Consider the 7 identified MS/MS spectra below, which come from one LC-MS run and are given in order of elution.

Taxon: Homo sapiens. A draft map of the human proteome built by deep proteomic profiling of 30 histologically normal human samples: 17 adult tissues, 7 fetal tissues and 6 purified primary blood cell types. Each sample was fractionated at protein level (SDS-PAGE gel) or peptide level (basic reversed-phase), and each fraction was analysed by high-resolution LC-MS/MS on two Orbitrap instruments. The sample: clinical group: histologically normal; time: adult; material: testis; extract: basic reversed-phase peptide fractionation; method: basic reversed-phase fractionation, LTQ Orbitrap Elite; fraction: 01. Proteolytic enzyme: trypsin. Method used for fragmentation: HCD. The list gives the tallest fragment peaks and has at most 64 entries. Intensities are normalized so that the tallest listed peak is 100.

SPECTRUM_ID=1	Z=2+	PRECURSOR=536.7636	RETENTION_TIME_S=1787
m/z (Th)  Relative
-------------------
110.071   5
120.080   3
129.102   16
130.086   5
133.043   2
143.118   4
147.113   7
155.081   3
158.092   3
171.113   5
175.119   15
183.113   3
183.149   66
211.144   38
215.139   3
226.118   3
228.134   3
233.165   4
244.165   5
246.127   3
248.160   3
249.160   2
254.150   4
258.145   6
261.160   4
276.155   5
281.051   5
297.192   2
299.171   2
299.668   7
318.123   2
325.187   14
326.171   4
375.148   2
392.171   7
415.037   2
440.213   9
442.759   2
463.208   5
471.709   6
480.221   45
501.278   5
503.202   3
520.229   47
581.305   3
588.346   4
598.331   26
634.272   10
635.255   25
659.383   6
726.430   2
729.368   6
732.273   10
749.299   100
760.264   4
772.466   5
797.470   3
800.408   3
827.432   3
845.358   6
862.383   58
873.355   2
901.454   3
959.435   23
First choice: IPLNN[Deamidated]GAGC[Carbamidomethyl]R
Certainty: 0.99
Calculated mass: 1071.5131 Da; Precursor mass error: -0.4 ppm; Residues whose order the peaks leave open: G8-C9
Fragment matches: 175.119: y1, 392.171: y3, 463.208: y4, 520.229: y5, 635.255: y6, 749.299: y7, 862.383: y8, 959.435: y9, 480.221: y9 2+, 211.144: b2, 158.092: y1-NH3, 318.123: y2-NH3, 503.202: y5-NH3, 732.273: y7-NH3, 845.358: y8-NH3, 471.709: y9-NH3 2+, 183.149: a2, 228.134: int LN, 325.187: int PLN, 440.213: int PLNN[Deamidated], 133.043: Imm-C(cam)

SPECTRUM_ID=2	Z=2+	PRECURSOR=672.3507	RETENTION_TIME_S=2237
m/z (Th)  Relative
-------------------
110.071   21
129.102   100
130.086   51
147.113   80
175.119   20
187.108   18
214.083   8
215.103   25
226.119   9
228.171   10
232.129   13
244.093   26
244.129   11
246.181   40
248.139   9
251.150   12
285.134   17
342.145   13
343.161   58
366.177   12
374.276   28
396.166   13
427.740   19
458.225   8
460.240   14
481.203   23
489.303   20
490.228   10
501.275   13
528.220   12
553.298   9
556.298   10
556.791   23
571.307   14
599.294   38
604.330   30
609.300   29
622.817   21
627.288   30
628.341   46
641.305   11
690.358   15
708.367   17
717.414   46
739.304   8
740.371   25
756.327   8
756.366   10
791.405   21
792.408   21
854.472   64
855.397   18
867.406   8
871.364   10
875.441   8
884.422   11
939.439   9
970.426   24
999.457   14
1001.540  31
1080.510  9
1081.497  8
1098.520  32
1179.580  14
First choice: VDQFHLDDKVK
Certainty: 0.99
Calculated mass: 1342.6881 Da; Precursor mass error: -0.9 ppm; Residues whose order the peaks leave open: none
Fragment matches: 147.113: y1, 246.181: y2, 374.276: y3, 489.303: y4, 604.330: y5, 717.414: y6, 854.472: y7, 427.740: y7 2+, 1001.540: y8, 501.275: y8 2+, 622.817: y10 2+, 215.103: b2, 343.161: b3, 490.228: b4, 627.288: b5, 740.371: b6, 855.397: b7, 970.426: b8, 1098.520: b9, 599.294: b10 2+, 129.102: y1-H2O, 130.086: y1-NH3, 228.171: y2-H2O, 556.298: y9-H2O 2+, 556.791: y9-NH3 2+, 1080.510: b9-H2O, 1081.497: b9-NH3, 1179.580: b10-H2O, 187.108: a2, 244.093: int DQ, 244.129: int DK, 251.150: int HL, 285.134: int FH, 366.177: int HLD, 458.225: int DDKV, 481.203: int HLDD, 528.220: int DQFH, 110.071: Imm-H

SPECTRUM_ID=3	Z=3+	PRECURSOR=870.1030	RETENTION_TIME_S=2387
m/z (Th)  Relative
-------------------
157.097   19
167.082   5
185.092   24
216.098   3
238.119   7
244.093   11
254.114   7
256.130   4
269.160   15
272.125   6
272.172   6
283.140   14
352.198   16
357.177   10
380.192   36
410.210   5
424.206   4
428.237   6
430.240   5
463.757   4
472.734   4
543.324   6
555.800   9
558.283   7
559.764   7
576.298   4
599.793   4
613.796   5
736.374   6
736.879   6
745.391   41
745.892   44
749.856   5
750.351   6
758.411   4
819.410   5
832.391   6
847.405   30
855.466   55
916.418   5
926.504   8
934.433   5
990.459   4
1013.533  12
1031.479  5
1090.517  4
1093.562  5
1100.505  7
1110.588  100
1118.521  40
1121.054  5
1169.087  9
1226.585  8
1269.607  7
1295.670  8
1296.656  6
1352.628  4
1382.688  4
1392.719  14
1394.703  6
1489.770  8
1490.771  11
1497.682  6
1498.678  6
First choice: SPSPPTQHTGQPPGQPSAPSQLSAPR picked at isotope +1
Certainty: 0.90
Calculated mass: 2606.2837 Da; Residues whose order the peaks leave open: S1-P2, P4-H8, T9-G10, G14-Q15, S20-Q21, S23-A24, P25-R26
Fragment matches: 272.172: y2, 430.240: y4, 543.324: y5, 758.411: y7, 855.466: y8, 428.237: y8 2+, 926.504: y9, 463.757: y9 2+, 1013.533: y10, 1110.588: y11, 555.800: y11 2+, 1295.670: y13, 1392.719: y14, 1489.770: y15, 745.391: y15 2+, 185.092: b2, 272.125: b3, 832.391: b8, 990.459: b10, 1118.521: b11, 559.764: b11 2+, 1093.562: y11-NH3, 736.879: y15-NH3 2+, 167.082: b2-H2O, 254.114: b3-H2O, 916.418: b9-NH3, 1100.505: b11-H2O, 1352.628: b14-NH3, 157.097: a2, 216.098: int SQ, 238.119: int PSA-H2O, 256.130: int PSA, 283.140: int GQP, 380.192: int GQPP, 745.892: y15 2+ isotope, 1490.771: y15 isotope

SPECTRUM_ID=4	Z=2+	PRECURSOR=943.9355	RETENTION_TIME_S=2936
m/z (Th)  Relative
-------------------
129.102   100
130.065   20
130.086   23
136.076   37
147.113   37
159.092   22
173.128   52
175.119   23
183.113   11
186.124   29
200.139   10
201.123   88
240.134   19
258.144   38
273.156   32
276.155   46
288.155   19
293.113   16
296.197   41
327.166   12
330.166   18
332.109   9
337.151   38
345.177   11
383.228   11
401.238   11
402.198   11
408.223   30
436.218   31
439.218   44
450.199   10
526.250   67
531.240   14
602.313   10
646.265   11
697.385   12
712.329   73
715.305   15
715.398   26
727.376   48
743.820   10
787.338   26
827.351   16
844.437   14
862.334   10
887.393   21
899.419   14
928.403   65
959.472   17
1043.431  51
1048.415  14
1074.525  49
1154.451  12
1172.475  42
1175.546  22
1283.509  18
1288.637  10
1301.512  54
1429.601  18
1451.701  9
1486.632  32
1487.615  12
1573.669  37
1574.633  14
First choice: ISISGKEEN[Deamidated]TDWSYEK
Certainty: 0.99
Calculated mass: 1885.8582 Da; Precursor mass error: -0.9 ppm; Residues whose order the peaks leave open: none
Fragment matches: 147.113: y1, 276.155: y2, 439.218: y3, 526.250: y4, 712.329: y5, 827.351: y6, 928.403: y7, 1043.431: y8, 1172.475: y9, 1301.512: y10, 1429.601: y11, 715.305: y11 2+, 1486.632: y12, 743.820: y12 2+, 1573.669: y13, 787.338: y13 2+, 887.393: y15 2+, 201.123: b2, 401.238: b4, 715.398: b7, 844.437: b8, 959.472: b9, 1175.546: b11, 129.102: y1-H2O, 130.086: y1-NH3, 258.144: y2-H2O, 1283.509: y10-H2O, 183.113: b2-H2O, 296.197: b3-H2O, 383.228: b4-H2O, 697.385: b7-H2O, 173.128: a2, 186.124: int GK, 273.156: int SGK, 288.155: int SIS, 293.113: int YE, 332.109: int N[Deamidated]TD, 345.177: int SISG, 402.198: int SGKE, 136.076: Imm-Y, 159.092: Imm-W

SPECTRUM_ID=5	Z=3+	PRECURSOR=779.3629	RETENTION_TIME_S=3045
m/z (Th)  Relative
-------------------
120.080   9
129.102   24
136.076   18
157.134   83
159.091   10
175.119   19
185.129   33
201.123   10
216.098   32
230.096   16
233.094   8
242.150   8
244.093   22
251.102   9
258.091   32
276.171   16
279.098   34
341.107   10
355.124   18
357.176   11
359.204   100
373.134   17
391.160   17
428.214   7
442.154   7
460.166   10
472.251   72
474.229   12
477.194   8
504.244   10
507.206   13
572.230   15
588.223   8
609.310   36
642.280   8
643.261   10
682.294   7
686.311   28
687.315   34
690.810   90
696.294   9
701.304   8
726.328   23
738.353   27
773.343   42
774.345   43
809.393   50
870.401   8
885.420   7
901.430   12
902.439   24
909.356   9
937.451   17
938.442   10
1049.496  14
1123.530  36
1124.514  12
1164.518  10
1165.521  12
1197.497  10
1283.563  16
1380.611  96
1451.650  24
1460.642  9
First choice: AISQEDQLAPC[Carbamidomethyl]WQAEHPAER
Certainty: 0.99
Calculated mass: 2335.0651 Da; Precursor mass error: +0.7 ppm; Residues whose order the peaks leave open: A1-I2, S3-L8, P17-E19
Fragment matches: 175.119: y1, 472.251: y4, 609.310: y5, 738.353: y6, 809.393: y7, 937.451: y8, 1123.530: y9, 1283.563: y10, 642.280: y10 2+, 1380.611: y11, 690.810: y11 2+, 1451.650: y12, 726.328: y12 2+, 185.129: b2, 682.294: y11-NH3 2+, 1124.514: y19-NH3 2+, 157.134: a2, 201.123: int IS, 216.098: int SQ, 230.096: int PC[Carbamidomethyl]-CO, 242.150: int QL, 244.093: int DQ, 258.091: int PC[Carbamidomethyl], 355.124: int QED-H2O, 357.176: int DQL, 373.134: int QED, 428.214: int DQLA, 460.166: int SQED, 572.230: int PC[Carbamidomethyl]WQ, 159.091: Imm-W
Likely interfering peptide: YDLDFKSPDDPSR (2+, m/z 777.86): 279.098: b2, 359.204: y3, 474.229: y4, 507.206: b4, 686.311: y6, 773.343: y7

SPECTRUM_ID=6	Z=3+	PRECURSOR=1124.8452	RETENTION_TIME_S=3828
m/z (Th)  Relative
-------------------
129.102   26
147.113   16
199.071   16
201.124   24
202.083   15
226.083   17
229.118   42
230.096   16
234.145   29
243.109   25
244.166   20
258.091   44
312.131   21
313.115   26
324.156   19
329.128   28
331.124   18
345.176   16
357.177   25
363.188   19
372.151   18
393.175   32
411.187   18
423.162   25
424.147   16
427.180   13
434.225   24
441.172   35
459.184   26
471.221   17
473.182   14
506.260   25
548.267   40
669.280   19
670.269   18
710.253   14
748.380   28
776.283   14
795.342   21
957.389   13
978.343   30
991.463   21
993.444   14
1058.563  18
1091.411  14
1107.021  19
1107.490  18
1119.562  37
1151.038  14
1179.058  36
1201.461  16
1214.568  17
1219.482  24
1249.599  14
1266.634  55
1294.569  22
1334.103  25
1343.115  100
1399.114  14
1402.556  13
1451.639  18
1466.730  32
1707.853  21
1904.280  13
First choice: VEQNSEPC[Carbamidomethyl]AGSSSESDLQTVFKNESLNAESK picked at isotope +1
Certainty: 0.90
Calculated mass: 3370.5107 Da; Residues whose order the peaks leave open: V1-E2, S5-E6, G10-S11, S12-Q18, T19-V20, N23-E24, S25-L26
Fragment matches: 147.113: y1, 234.145: y2, 363.188: y3, 434.225: y4, 548.267: y5, 748.380: y7, 991.463: y9, 1119.562: y10, 1266.634: y11, 1466.730: y13, 1107.021: y20 2+, 1179.058: y22 2+, 1214.568: y23 2+, 1294.569: y24 2+, 1343.115: y25 2+, 229.118: b2, 357.177: b3, 471.221: b4, 129.102: y1-H2O, 345.176: y3-H2O, 1249.599: y11-NH3, 1334.103: y25-H2O 2+, 1399.114: y26-NH3 2+, 669.280: b6-H2O, 670.269: b6-NH3, 201.124: a2, 202.083: int NS, 230.096: int PC[Carbamidomethyl]-CO, 243.109: int QN, 258.091: int PC[Carbamidomethyl], 313.115: int NSE-H2O, 329.128: int PC[Carbamidomethyl]A, 331.124: int NSE, 372.151: int EQN, 459.184: int EQNS, 473.182: int PC[Carbamidomethyl]AGS

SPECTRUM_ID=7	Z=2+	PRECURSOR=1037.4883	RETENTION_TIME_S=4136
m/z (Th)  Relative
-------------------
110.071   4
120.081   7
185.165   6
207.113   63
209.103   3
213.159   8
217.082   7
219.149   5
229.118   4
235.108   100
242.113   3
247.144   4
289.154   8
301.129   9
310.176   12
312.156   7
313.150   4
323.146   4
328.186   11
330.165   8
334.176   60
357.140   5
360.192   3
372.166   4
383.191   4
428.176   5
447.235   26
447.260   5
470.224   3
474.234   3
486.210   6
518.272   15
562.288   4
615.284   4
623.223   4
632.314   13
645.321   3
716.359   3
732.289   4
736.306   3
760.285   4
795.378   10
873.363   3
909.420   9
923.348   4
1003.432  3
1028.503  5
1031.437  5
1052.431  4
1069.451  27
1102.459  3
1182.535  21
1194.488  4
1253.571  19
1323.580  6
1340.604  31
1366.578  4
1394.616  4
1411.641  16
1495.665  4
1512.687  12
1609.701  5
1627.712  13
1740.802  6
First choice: SFVLDTASAIC[Carbamidomethyl]NYNAHYK
Certainty: 0.99
Calculated mass: 2072.9626 Da; Precursor mass error: -0.3 ppm; Residues whose order the peaks leave open: S1-F2, Y17-K18
Fragment matches: 310.176: y2, 447.235: y3, 518.272: y4, 632.314: y5, 795.378: y6, 909.420: y7, 1069.451: y8, 1182.535: y9, 1253.571: y10, 1340.604: y11, 1411.641: y12, 1512.687: y13, 1740.802: y15, 235.108: b2, 334.176: b3, 447.260: b4, 562.288: b5, 615.284: y5-NH3, 1052.431: y8-NH3, 1323.580: y11-NH3, 1394.616: y12-NH3, 1495.665: y13-NH3, 645.321: b6-H2O, 716.359: b7-H2O, 207.113: a2, 185.165: int VL-CO, 209.103: int AH, 213.159: int VL, 217.082: int DT, 219.149: int FV-CO, 229.118: int LD, 247.144: int FV, 301.129: int HY, 312.156: int LDT-H2O, 323.146: int NAH, 328.186: int VLD, 330.165: int LDT, 372.166: int AHY, 486.210: int YNAH, 110.071: Imm-H, 120.081: Imm-F